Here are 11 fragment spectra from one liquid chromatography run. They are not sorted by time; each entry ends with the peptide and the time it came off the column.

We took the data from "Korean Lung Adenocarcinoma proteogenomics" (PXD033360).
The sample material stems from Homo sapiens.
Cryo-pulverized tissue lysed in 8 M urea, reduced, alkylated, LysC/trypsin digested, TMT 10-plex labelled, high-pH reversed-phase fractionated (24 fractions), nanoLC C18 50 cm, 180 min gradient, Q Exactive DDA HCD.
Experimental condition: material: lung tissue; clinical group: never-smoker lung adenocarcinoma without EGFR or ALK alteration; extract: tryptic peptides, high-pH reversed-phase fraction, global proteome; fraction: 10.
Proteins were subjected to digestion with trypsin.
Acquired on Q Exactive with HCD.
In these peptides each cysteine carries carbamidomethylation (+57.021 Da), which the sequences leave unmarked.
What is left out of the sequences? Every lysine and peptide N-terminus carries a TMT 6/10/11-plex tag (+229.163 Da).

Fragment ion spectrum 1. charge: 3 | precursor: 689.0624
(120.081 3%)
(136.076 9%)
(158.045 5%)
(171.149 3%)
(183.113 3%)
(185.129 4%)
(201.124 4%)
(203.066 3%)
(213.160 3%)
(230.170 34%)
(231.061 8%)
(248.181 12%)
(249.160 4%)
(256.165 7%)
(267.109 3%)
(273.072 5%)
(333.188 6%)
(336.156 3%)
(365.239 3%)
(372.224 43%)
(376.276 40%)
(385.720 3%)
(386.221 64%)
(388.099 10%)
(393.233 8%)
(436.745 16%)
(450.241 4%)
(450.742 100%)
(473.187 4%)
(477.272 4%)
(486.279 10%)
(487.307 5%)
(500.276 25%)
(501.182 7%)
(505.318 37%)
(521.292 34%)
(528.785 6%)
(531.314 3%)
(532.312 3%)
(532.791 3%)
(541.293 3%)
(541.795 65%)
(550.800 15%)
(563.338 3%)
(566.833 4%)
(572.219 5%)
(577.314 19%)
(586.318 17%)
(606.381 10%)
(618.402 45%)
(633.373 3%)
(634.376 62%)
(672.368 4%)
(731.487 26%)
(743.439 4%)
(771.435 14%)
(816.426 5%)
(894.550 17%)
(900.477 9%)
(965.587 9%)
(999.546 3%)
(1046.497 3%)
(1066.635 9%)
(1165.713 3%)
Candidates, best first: {"YQLHEVTAYLLEK": 0.99}
Ions assigned: 450.742: b5++ | 541.795: b7-H2O++ | 386.221: b4++ | 634.376: b3 | 618.402: y3 | 376.276: y1 | 505.318: y2 | 230.170: whole tag | 521.292: b2 | 731.487: y4 | 500.276: b6++ | 577.314: b8-H2O++ | 586.318: b8++ | 894.550: y5 | 550.800: b7++ | 771.435: b4 | 606.381: a3 | 1066.635: y7 | 965.587: y6 | 900.477: b5 | 136.076: immonium Y | 393.233: b1 | 487.307: y2-H2O | 201.124: VT internal | 743.439: a4 | 999.546: b6 | 267.109: HE internal | 365.239: a1 | 1165.713: y8 | 336.156: TAY internal | 183.113: VT-H2O internal
RT: 154.3 min

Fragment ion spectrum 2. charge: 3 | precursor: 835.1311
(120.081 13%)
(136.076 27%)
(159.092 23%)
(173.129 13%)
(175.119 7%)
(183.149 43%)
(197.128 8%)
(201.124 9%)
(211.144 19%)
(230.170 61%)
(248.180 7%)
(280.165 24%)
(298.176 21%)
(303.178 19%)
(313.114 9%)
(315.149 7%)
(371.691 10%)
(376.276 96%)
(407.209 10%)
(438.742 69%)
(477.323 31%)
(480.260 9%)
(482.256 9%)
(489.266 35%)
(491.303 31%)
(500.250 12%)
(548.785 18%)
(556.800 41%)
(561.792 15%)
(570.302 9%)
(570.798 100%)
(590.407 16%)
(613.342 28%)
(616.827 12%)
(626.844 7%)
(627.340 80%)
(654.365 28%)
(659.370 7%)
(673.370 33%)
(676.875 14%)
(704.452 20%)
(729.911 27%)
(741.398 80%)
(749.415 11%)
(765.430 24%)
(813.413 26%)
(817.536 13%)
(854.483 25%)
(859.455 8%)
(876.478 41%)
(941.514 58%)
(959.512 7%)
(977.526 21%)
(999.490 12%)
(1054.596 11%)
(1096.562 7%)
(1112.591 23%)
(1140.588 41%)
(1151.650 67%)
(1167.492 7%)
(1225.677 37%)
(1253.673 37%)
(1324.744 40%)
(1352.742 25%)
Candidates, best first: {"REVFDTYLVPISISYDK": 0.99}
Ions assigned: 570.798: b7++ | 376.276: y1 | 627.340: b8++ | 741.398: y4 | 438.742: b5++ | 1151.650: y8 | 230.170: whole tag | 941.514: y6 | 183.149: PI-CO internal | 876.478: b5 | 1140.588: b7 | 1324.744: a9 | 1253.673: b8 | 1225.677: a8 | 489.266: b6++ | 491.303: y2 | 654.365: y3 | 136.076: immonium Y | 1352.742: b9 | 854.483: y5 | 280.165: PIS-H2O internal | 1112.591: a7 | 977.526: b6 | 298.176: PIS internal | 211.144: PI internal | 561.792: b7-H2O++ | 676.875: b9++ | 173.129: IS-CO internal | 120.081: immonium F | 1054.596: y7 | 201.124: IS internal | 480.260: b6-H2O++ | 859.455: b5-NH3 | 197.128: VP internal | 959.512: b6-H2O
RT: 160.5 min

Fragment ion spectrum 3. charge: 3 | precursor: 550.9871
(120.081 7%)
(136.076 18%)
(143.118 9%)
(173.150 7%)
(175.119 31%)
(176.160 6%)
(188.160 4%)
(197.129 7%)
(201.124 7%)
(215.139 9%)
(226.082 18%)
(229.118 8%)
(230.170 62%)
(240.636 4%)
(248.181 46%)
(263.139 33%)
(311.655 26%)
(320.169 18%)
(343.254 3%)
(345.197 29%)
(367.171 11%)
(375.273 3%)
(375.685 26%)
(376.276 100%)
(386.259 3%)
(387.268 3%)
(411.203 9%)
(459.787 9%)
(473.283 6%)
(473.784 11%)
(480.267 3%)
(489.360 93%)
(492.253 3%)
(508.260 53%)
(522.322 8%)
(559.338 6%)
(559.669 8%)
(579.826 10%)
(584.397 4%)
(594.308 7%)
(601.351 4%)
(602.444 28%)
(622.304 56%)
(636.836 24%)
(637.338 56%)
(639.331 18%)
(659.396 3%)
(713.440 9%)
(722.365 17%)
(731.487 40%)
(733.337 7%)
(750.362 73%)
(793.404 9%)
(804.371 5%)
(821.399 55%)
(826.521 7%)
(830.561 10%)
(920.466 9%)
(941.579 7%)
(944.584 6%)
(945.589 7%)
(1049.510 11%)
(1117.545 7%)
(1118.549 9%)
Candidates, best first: {"DYNQAVEILK": 0.99}
Ions assigned: 376.276: y1 | 489.360: y2 | 750.362: b4 | 230.170: whole tag | 622.304: b3 | 821.399: b5 | 508.260: b2 | 731.487: y4 | 345.197: b1 | 602.444: y3 | 136.076: immonium Y | 722.365: a4 | 1049.510: b7 | 830.561: y5 | 793.404: a5 | 920.466: b6 | 229.118: VE internal | 594.308: a3 | 733.337: b4-NH3 | 201.124: VE-CO internal | 804.371: b5-NH3 | 480.267: a2
RT: 144.0 min

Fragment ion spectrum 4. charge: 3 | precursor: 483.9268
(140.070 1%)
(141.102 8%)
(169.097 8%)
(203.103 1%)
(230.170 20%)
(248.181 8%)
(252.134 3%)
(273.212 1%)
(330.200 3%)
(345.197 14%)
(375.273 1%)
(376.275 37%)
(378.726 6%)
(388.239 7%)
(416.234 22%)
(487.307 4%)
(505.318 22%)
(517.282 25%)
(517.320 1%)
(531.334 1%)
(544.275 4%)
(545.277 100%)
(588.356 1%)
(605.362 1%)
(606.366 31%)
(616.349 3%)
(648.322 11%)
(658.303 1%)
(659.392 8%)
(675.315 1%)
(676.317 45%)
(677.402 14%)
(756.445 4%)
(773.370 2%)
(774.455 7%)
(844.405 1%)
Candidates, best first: {"DAEMPATEK": 0.99}
Ions assigned: 545.277: b3 | 676.317: b4 | 376.275: y1 | 606.366: y3 | 517.282: a3 | 505.318: y2 | 416.234: b2 | 230.170: whole tag | 345.197: b1 | 677.402: y4 | 648.322: a4 | 659.392: y4-H2O | 141.102: PA-CO internal | 169.097: PA internal | 388.239: a2 | 774.455: y5 | 378.726: y5-H2O++ | 756.445: y5-H2O | 487.307: y2-H2O | 330.200: y4-H2O++ | 773.370: b5 | 588.356: y3-H2O | 658.303: b4-H2O | 844.405: b6
RT: 100.0 min

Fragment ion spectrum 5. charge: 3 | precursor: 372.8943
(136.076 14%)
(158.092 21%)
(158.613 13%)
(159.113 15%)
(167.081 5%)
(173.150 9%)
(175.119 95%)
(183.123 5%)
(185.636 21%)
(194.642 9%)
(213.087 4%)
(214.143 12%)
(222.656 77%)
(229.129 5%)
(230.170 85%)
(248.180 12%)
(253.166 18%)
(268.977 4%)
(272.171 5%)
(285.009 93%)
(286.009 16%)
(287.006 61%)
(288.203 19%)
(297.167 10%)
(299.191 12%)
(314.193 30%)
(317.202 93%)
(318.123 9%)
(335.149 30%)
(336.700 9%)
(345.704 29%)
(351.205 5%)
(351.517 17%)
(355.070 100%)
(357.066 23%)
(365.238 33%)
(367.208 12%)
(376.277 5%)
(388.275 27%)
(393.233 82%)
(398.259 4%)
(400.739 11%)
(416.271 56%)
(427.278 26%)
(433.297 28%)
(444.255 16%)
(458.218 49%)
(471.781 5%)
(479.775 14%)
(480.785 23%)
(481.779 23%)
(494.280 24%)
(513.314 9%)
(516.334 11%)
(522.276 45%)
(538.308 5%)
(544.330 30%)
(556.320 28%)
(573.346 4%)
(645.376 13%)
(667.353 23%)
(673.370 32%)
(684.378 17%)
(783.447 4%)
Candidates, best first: {"SVQELRR": 0.99}
Ions assigned: 175.119: y1 | 317.202: b1 | 230.170: whole tag | 222.656: y3++ | 416.271: b2 | 673.370: b4 | 544.330: b3 | 314.193: y2-NH3 | 556.320: y4-NH3 | 388.275: a2 | 427.278: y3-NH3 | 158.092: y1-NH3 | 684.378: y5-NH3 | 645.376: a4 | 214.143: y3-NH3++ | 400.739: y6++ | 516.334: a3 | 351.205: y5++ | 471.781: b6++ | 573.346: y4 | 783.447: y6-NH3 | 398.259: b2-H2O
RT: 72.9 min

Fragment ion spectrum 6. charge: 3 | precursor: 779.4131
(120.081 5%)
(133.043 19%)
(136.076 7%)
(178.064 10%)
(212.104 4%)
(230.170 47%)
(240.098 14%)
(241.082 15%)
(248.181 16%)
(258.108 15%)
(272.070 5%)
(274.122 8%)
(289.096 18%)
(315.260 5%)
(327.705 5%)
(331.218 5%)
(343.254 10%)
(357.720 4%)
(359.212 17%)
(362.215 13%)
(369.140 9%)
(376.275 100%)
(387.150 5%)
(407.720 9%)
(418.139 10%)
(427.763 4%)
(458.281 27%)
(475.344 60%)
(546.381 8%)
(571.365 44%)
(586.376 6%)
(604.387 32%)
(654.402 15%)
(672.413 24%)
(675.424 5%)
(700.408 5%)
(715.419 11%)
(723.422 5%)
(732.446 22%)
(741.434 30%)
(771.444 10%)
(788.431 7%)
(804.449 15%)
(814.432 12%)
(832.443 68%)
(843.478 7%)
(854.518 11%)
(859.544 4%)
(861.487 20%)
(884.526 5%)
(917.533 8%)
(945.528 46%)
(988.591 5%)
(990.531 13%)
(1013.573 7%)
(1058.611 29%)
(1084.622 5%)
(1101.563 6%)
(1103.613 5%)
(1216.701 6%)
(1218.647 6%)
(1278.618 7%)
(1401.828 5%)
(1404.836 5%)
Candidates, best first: {"EVLTCILCQEEQEVK": 0.99}
Ions assigned: 376.275: y1 | 832.443: b5 | 475.344: y2 | 230.170: whole tag | 945.528: b6 | 571.365: b3 | 604.387: y3 | 1058.611: b7 | 458.281: b2 | 672.413: b4 | 732.446: y4 | 861.487: y5 | 133.043: immonium C(cam) | 289.096: CQ internal | 359.212: b1 | 804.449: a5 | 654.402: b4-H2O | 258.108: QE internal | 240.098: QE-H2O internal | 990.531: y6 | 814.432: b5-H2O | 715.419: y4-NH3 | 418.139: CQE internal | 369.140: QEE-H2O internal | 274.122: CI internal | 917.533: a6 | 1278.618: y8 | 843.478: y5-H2O | 1218.647: b8 | 586.376: y3-H2O | 1101.563: y7-NH3 | 387.150: QEE internal | 331.218: a1 | 357.720: y4-H2O++
Probable co-eluting peptide: IVEEALEAVK, 2+, precursor 779.98. Ions: 546.381: y3 | 675.424: y4 | 700.408: b4 | 771.444: b5 | 859.544: y6 | 884.526: b6 | 988.591: y7 | 1013.573: b7 | 1216.701: y9
RT: 161.5 min

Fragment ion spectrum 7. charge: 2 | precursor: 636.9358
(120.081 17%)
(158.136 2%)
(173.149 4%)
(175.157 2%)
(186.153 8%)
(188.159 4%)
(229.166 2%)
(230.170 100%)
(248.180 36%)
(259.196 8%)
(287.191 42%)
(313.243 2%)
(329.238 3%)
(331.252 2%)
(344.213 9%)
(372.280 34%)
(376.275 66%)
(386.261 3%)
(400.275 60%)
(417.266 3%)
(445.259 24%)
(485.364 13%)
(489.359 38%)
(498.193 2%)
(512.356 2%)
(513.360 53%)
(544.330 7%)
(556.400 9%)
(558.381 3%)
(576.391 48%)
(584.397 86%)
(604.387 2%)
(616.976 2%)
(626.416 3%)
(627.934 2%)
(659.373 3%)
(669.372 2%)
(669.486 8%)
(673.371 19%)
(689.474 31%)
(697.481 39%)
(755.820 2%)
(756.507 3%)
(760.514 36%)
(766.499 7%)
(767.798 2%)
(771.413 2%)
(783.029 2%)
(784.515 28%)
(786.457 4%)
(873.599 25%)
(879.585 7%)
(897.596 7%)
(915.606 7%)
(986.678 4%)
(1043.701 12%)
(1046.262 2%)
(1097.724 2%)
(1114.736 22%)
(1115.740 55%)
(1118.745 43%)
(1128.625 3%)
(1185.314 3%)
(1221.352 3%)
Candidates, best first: {"GLLALSLK": 0.99}
Ions assigned: 230.170: whole tag | 584.397: b4 | 376.275: y1 | 400.275: b2 | 513.360: b3 | 576.391: y3 | 287.191: b1 | 697.481: b5 | 489.359: y2 | 760.514: y5 | 372.280: a2 | 689.474: y4 | 784.515: b6 | 873.599: y6 | 485.364: a3 | 556.400: a4 | 259.196: a1 | 669.486: a5 | 879.585: b7-H2O | 897.596: b7 | 766.499: b6-H2O | 986.678: y7 | 558.381: y3-H2O | 627.934: prec-H2O++
RT: 157.0 min

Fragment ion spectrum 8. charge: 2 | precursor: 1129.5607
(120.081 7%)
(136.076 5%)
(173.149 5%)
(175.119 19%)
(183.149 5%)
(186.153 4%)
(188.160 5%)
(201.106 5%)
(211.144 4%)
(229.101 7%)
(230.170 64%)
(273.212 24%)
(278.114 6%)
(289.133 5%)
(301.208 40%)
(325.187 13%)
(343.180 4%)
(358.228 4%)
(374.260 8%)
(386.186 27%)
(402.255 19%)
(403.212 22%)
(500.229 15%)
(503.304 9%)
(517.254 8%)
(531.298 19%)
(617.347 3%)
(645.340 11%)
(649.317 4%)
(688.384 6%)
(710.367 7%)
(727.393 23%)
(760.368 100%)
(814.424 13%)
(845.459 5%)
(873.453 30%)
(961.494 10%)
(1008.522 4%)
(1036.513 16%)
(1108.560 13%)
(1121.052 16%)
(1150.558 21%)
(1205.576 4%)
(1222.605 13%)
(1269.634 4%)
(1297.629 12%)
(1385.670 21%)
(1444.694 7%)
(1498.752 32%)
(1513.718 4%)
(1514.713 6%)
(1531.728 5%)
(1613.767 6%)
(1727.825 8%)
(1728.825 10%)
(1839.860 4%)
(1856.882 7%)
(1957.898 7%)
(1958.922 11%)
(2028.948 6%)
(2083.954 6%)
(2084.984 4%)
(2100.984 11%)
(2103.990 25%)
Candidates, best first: {"ATENDIYNFFSPLNPMR": 0.99}
Ions assigned: 760.368: b5 | 230.170: whole tag | 301.208: b1 | 1498.752: y12 | 873.453: b6 | 386.186: y3-NH3 | 273.212: a1 | 727.393: y6 | 403.212: y3 | 1150.558: b8 | 1385.670: y11 | 175.119: y1 | 531.298: b3 | 402.255: b2 | 1036.513: b7 | 1121.052: prec-NH3++ | 500.229: y4-NH3 | 1108.560: y9 | 1222.605: y10 | 325.187: PLN internal | 814.424: y7 | 1297.629: b9 | 645.340: b4 | 961.494: y8 | 1728.825: y14 isotope | 503.304: a3 | 1727.825: y14 | 374.260: a2 | 517.254: y4 | 120.081: immonium F | 1444.694: b10 | 1957.898: y16 | 229.101: PM internal | 710.367: y6-NH3 | 1514.713: b11-NH3 | 1613.767: y13 | 278.114: YN internal | 289.133: y2-NH3 | 1531.728: b11 | 845.459: a6 | 136.076: immonium Y | 183.149: PL-CO internal | 201.106: PM-CO internal | 1008.522: a7 | 1269.634: a9 | 1513.718: b11-H2O | 1205.576: y10-NH3 | 211.144: PL internal | 617.347: a4
RT: 170.6 min

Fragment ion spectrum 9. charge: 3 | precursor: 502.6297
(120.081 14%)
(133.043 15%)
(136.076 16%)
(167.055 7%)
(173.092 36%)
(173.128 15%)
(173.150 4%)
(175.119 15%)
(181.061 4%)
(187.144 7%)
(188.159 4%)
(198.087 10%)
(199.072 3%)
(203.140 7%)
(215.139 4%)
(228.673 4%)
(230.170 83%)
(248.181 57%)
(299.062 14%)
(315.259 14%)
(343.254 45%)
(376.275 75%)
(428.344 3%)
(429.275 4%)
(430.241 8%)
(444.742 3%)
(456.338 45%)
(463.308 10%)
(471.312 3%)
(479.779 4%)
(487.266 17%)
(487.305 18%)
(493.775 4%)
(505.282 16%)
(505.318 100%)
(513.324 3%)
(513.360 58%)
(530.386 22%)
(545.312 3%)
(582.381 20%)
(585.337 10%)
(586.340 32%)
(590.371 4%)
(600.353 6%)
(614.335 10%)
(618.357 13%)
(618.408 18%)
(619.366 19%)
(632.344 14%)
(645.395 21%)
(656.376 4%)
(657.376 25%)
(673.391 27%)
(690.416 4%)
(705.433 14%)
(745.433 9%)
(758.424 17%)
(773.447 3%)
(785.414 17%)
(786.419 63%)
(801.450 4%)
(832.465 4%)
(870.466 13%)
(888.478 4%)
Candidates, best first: {"LLGCQSIEK": 0.99}
Ions assigned: 505.318: y2 | 230.170: whole tag | 376.275: y1 | 513.360: b3 | 343.254: b1 | 456.338: b2 | 673.391: b4 | 645.395: a4 | 618.408: y3 | 487.305: y2-H2O | 133.043: immonium C(cam) | 705.433: y4 | 315.259: a1 | 870.466: b6-H2O | 801.450: b5 | 888.478: b6 | 428.344: a2
RT: 130.6 min

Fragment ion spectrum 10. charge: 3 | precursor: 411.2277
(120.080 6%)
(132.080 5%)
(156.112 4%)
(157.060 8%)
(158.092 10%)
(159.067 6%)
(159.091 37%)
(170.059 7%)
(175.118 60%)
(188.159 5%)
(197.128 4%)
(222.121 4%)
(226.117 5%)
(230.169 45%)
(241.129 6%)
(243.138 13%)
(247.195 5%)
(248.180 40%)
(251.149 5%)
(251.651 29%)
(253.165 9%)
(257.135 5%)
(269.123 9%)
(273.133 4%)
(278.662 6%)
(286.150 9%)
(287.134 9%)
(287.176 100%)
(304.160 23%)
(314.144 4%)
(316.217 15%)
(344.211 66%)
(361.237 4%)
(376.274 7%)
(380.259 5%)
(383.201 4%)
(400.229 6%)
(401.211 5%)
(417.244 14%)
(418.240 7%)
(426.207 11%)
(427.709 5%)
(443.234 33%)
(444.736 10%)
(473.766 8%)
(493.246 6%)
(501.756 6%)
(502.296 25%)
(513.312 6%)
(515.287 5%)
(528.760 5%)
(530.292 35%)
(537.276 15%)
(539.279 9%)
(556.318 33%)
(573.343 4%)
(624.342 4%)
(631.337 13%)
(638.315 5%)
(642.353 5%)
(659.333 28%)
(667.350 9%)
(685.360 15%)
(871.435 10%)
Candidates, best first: {"NWEIRER": 0.98}
Ions assigned: 287.176: y4++ | 344.211: b1 | 175.118: y1 | 230.169: whole tag | 159.091: immonium W | 530.292: b2 | 443.234: y3-NH3 | 556.318: y4-NH3 | 659.333: b3 | 502.296: a2 | 304.160: y2 | 685.360: y5-NH3 | 316.217: a1 | 631.337: a3 | 871.435: y6-NH3 | 444.736: y6++ | 158.092: y1-NH3 | 287.134: y2-NH3 | 286.150: y2-H2O | 278.662: y4-NH3++ | 222.121: y3-NH3++ | 573.343: y4
RT: 91.7 min

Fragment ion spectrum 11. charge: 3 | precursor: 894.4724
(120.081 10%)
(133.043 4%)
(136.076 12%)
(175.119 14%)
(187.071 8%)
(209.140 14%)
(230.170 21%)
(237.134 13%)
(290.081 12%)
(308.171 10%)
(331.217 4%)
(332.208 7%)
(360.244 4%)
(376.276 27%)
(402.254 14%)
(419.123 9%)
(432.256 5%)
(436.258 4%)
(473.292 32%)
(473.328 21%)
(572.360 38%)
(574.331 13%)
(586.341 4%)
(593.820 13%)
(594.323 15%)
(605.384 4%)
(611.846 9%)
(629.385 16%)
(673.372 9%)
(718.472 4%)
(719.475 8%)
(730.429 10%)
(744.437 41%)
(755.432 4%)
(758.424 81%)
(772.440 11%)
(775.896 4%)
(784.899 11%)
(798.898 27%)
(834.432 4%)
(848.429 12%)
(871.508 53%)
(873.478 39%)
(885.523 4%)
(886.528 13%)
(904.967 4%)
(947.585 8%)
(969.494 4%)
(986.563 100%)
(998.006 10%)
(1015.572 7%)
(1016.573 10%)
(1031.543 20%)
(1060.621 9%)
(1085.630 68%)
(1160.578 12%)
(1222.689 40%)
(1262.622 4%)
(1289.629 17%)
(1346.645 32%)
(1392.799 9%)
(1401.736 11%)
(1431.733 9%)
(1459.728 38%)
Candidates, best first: {"TAAVGEICEEGLHVLEGLAASGLR": 0.99}
Ions assigned: 986.563: y10 | 758.424: b6 | 1085.630: y11 | 871.508: b7 | 744.437: y8 | 1222.689: y12 | 873.478: y9 | 572.360: b4 | 1459.728: b12 | 473.292: b3 | 1346.645: b11 | 798.898: b13++ | 230.170: whole tag | 1031.543: b8 | 1289.629: b10 | 629.385: b5 | 175.119: y1 | 402.254: b2 | 209.140: HV-CO internal | 237.134: HV internal | 574.331: y6 | 290.081: CE internal | 1160.578: b9 | 848.429: b14++ | 998.006: b17++ | 730.429: a6 | 308.171: GLH internal | 611.846: y12++ | 1431.733: a12 | 1392.799: y14 | 419.123: CEE internal | 187.071: GE internal | 432.256: y4 | 331.217: b1 | 969.494: b16++ | 133.043: immonium C(cam) | 904.967: b15++
RT: 173.9 min